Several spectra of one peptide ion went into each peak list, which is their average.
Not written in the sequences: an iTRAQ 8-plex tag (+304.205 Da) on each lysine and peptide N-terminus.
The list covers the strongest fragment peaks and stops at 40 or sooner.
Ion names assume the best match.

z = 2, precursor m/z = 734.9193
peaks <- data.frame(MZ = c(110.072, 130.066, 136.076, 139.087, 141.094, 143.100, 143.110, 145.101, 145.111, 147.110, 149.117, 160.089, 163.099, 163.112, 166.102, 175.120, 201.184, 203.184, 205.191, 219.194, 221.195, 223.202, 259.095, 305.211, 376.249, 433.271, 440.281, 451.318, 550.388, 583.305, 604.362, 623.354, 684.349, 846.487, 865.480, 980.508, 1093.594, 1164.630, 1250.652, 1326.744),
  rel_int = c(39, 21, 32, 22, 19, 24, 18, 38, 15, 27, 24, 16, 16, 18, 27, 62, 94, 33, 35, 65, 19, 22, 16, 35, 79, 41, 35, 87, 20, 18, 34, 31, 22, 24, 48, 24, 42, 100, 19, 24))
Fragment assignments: 376.249 is b1 | 175.120 is y1 | 865.480 is y7 | 1093.594 is y9 | 305.211 is tag ion | 604.362 is b3 | 136.076 is immonium Y | 623.354 is y5 | 980.508 is y8 | 846.487 is b5
Candidates: {"ALDLEIATYR": "almost certain"}
Calculated monoisotopic mass: 1467.8240 Da
Cleavages seen: 5 of 9

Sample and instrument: The sample was prepared from Escherichia coli. Ion dissociation was performed by HCD.